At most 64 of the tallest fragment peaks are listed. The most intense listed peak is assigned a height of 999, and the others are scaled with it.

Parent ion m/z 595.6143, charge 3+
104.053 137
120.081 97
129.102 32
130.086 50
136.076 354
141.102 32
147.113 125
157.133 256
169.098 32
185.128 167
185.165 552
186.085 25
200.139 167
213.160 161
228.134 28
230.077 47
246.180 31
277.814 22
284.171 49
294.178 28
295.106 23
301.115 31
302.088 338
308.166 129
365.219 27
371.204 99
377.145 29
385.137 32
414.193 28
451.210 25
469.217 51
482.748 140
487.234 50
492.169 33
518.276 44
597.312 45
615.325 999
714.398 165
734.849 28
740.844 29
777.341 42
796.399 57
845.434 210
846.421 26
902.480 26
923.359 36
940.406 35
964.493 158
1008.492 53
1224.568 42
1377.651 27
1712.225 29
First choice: LANDFDTYMVPFSHK
P(correct): 99%
Modifications: none
Chemical formula: C82H117N19O24S
Theoretical neutral mass: 1783.8240 Da
Error: -1.6 ppm
Species: Liquorilactobacillus hordei
Observed mass: 1783.821 Da
Order not fixed by the main ion series: L1-A2, N3-D4, D6-T7
Ion assignments:
104.053 137 immonium M
120.081 97 immonium F
129.102 32 y1-18
130.086 50 y1-17
136.076 354 immonium Y
141.102 32 ?
147.113 125 y1
157.133 256 a2
169.098 32 ?
185.128 167 b2
185.165 552 ?
186.085 25 AN internal
200.139 167 ?
213.160 161 ?
228.134 28 ?
230.077 47 ND internal
246.180 31 ?
277.814 22 ?
284.171 49 y2
294.178 28 ?
295.106 23 ?
301.115 31 AND internal
302.088 338 ?
308.166 129 y5^2
365.219 27 ?
371.204 99 y3
377.145 29 NDF internal
385.137 32 ?
414.193 28 b4
451.210 25 ?
469.217 51 PFSH internal
482.748 140 ?
487.234 50 ?
492.169 33 NDFD internal
518.276 44 y4
597.312 45 y5-18
615.325 999 y5
714.398 165 y6
734.849 28 ?
740.844 29 ?
777.341 42 b7
796.399 57 ?
845.434 210 y7
846.421 26 ?
902.480 26 ?
923.359 36 ?
940.406 35 b8
964.493 158 ?
1008.492 53 y8
1224.568 42 y10
1377.651 27 ?
1712.225 29 ?

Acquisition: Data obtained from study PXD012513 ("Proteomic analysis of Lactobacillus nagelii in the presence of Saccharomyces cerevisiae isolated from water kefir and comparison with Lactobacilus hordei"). Recorded for this sample: organism: Liquorilactobacillus hordei; strain: TMW 1.1822; material: whole culture cells; treatment: none (single culture); time: 10 hour; medium: water kefir medium. The digesting enzyme was trypsin. Acquired on Q Exactive HF with HCD.